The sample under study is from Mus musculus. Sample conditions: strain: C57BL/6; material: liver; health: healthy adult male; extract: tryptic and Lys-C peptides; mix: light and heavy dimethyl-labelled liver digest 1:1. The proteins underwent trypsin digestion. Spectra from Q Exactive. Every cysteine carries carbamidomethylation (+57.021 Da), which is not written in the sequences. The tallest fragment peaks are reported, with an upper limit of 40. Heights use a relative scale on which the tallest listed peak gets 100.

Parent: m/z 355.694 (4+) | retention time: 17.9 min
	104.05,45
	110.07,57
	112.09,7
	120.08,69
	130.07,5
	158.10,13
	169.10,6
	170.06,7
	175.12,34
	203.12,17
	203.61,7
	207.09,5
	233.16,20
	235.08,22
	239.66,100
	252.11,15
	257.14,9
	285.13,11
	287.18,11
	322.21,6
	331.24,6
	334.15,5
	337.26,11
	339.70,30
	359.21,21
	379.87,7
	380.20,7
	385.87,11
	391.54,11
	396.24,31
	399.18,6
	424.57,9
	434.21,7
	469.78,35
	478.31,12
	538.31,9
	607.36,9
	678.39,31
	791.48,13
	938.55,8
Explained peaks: 175.12 y1 +R; 331.24 y2 +K(me2); 478.31 y3 +F; 239.66 y3²⁺; 607.36 y4 +E; 203.12 y4³⁺; 678.39 y5 +A; 339.70 y5²⁺; 791.48 y6 +I; 396.24 y6²⁺; 938.55 y7 +F; 469.78 y7²⁺; 538.31 y8²⁺ +H; 359.21 y8³⁺; 252.11 internal-NH; 257.14 internal-HF-CO; 285.13 internal-HF; 399.18 internal-NHF; 104.05 imm(M); 110.07 imm(H); 112.09 imm(R-NH3); 120.08 imm(F)
Possible sequences:
- MVNHFIAEFK(me2)R [probable]
PTMs: dimethylation on K10
Formula: C66H102N18O15S
Calculated monoisotopic mass: 1418.7493 Da
Intensity explained: 77%
Residues whose order the peaks leave open: M1-N3